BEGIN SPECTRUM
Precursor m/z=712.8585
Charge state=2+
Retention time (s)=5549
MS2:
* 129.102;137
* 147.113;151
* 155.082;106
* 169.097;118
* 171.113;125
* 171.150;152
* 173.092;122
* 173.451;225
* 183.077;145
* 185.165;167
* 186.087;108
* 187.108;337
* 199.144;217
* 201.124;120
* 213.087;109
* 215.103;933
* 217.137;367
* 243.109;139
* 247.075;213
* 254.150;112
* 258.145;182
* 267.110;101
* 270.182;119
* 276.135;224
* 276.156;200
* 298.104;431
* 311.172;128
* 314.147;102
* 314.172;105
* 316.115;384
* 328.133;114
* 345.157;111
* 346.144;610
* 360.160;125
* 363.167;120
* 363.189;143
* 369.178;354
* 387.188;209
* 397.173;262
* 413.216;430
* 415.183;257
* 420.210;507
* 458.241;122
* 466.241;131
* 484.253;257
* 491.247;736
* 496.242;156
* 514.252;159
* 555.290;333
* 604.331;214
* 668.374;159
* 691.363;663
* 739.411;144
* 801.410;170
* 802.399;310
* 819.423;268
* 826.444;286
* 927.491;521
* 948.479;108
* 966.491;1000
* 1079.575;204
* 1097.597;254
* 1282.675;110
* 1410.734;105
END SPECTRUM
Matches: {"VDMIFQSIAGSEK": 0.99}
Elemental formula: C62H101N15O21S | Error: +0.5 ppm | Backbone bonds with an ion: 11 of 12 | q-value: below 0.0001 | Protein match: Ethanolamine ammonia-lyase large subunit (eutB, D5RF38) | Protein positions: 217-229 | Protein's organism: Fusobacterium nucleatum | Neutral mass: 1423.702 Da | Order not shown by the fragments: V1-D2
Matched peaks: 129.102 is y1-H2O | 147.113 is y1 | 187.108 is a2 | 201.124 is internal SI | 215.103 is b2 | 247.075 is internal DM | 258.145 is y2-H2O | 276.135 is internal FQ | 276.156 is y2 | 328.133 is b3-H2O | 345.157 is internal FQS-H2O | 346.144 is b3 | 360.160 is internal DMI | 363.167 is internal FQS | 363.189 is y3 | 420.210 is y4 | 491.247 is y5 | 604.331 is y6 | 691.363 is y7 | 801.410 is y8-H2O | 802.399 is y8-NH3 | 819.423 is y8 | 948.479 is y9-H2O | 966.491 is y9 | 1079.575 is y10
Likely also present: EADVVVIGAGGAGLTSAIAAHEK, 3+, precursor 712.72. Ions: 316.115 is b3 | 413.216 is y3 | 415.183 is b4 | 484.253 is y4 | 514.252 is b5 | 555.290 is y5 | 668.374 is y6 | 739.411 is y7 | 826.444 is y8 | 927.491 is y9 | 1097.597 is y11 | 1282.675 is y14 | 1410.734 is y16

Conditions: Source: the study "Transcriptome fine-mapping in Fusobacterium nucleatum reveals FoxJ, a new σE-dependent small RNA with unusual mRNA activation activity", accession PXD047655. The sample was obtained from Fusobacterium nucleatum subsp. nucleatum ATCC 23726. Sample details: strain: ATCC 23726; material: cells; genome: NZ_CP028109.1. Protease for the digest: trypsin. Spectra were acquired by HCD fragmentation; the instrument was Orbitrap Fusion.